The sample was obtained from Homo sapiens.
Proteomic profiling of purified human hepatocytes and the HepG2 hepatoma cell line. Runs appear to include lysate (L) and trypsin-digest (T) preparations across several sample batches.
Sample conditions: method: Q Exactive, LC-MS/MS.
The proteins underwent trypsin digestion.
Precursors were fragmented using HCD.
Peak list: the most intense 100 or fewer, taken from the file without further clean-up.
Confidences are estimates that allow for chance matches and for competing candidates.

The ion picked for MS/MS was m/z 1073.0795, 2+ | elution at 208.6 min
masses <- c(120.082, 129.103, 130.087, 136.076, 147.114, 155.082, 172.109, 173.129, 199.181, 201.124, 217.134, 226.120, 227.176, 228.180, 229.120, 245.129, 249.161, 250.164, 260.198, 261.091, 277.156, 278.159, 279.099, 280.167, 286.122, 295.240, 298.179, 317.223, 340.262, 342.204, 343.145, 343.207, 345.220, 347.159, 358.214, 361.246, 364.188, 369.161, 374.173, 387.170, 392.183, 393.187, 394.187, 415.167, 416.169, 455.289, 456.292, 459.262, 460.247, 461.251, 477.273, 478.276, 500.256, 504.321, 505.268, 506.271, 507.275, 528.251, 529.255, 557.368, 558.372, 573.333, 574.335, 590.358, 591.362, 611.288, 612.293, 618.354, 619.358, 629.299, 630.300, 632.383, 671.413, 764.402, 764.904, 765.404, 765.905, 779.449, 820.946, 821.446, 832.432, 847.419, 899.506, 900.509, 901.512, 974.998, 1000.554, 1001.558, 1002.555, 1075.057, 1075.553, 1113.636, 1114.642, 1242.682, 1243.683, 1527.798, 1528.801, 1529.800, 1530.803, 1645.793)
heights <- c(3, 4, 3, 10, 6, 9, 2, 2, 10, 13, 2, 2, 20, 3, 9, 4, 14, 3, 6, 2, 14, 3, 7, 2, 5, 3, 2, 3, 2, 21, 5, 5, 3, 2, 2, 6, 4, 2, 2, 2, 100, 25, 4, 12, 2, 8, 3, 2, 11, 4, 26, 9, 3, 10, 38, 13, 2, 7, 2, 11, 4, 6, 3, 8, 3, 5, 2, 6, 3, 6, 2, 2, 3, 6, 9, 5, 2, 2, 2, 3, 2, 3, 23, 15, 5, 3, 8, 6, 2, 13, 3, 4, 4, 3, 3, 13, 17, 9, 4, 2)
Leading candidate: LYDILPGMELTPMNPVTLK
Confidence: secure
Next best: none found
Formula: C98H161N21O28S2 | Calculated monoisotopic mass: 2144.1261 Da | Share of listed intensity explained: 84% | Backbone bonds with an ion: 13 of 18 | From protein: APOBEC1 complementation factor (A1CF, Q9NQ94) | Protein positions: 422-440 | Residues the ladder does not order: L1-Y2, P6-M8, P12-M13, P15-V16
Peak identities:
129.103 → y_1-H2O
130.087 → y_1-NH3
136.076 → immonium Y
147.114 → y_1
155.082 → internal-PG
173.129 → internal-VT-CO
199.181 → internal-IL-CO
201.124 → internal-VT
227.176 → internal-IL
228.180 → internal-IL isotope
229.120 → internal-DI
249.161 → a_2
250.164 → a_2 isotope
260.198 → y_2
261.091 → internal-ME
277.156 → b_2
278.159 → b_2 isotope
279.099 → internal-YD
280.167 → internal-PVT-H2O
286.122 → internal-PGM
298.179 → internal-PVT
342.204 → internal-DIL
343.145 → internal-PMN
343.207 → internal-DIL isotope
361.246 → y_3
364.188 → a_3
374.173 → b_3-H2O
392.183 → b_3
393.187 → b_3 isotope
394.187 → b_3 2nd isotope
415.167 → internal-PGME
416.169 → internal-PGME isotope
477.273 → a_4
478.276 → a_4 isotope
505.268 → b_4
506.271 → b_4 isotope
507.275 → b_4 2nd isotope
528.251 → internal-PGMEL
529.255 → internal-PGMEL isotope
557.368 → y_5
558.372 → y_5 isotope
590.358 → a_5
591.362 → a_5 isotope
618.354 → b_5
619.358 → b_5 isotope
629.299 → internal-PGMELT
630.300 → internal-PGMELT isotope
671.413 → y_6
764.402 → y_14++
764.904 → y_14++ isotope
765.404 → y_14++ 2nd isotope
765.905 → y_14++ 3rd isotope
820.946 → y_15++
821.446 → y_15++ isotope
899.506 → y_8
900.509 → y_8 isotope
901.512 → y_8 2nd isotope
1000.554 → y_9
1001.558 → y_9 isotope
1002.555 → y_9 2nd isotope
1113.636 → y_10
1114.642 → y_10 isotope
1242.682 → y_11
1243.683 → y_11 isotope
1527.798 → y_14
1528.801 → y_14 isotope
1529.800 → y_14 2nd isotope
1530.803 → y_14 3rd isotope